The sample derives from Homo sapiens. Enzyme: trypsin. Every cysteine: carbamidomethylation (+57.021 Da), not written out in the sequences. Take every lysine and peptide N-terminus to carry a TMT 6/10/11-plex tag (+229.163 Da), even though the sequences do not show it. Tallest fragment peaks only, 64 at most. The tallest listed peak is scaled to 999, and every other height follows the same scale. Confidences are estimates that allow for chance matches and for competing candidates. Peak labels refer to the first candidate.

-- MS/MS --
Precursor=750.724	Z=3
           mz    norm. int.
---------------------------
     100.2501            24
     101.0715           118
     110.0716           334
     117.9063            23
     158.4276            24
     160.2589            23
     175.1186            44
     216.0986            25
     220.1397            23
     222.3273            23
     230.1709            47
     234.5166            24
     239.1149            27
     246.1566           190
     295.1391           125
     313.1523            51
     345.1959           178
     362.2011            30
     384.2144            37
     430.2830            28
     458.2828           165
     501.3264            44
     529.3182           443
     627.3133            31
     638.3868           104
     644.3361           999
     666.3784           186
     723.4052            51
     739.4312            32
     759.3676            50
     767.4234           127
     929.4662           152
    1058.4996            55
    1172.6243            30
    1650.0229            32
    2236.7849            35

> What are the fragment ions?
y1 at 175.1186, y2 at 246.1566, y6 at 644.3361, y7 at 759.3676, y9 at 929.4662, y10 at 1058.4996, b1 at 345.1959, b2 at 458.2828, b3 at 529.3182, b4 at 666.3784, b5 at 767.4234, b5^2 at 384.2144, y6-17 at 627.3133, a2 at 430.2830, a3 at 501.3264, a5 at 739.4312, SQ internal at 216.0986, HT internal at 239.1149, PSQ-18 internal at 295.1391, PSQ internal at 313.1523, imm. Q at 101.0715, imm. H at 110.0716, intact tag at 230.1709

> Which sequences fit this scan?
DLAHTPSQLEGLDPATEAR
Assignment confidence: 99%
Lower-ranked matches: none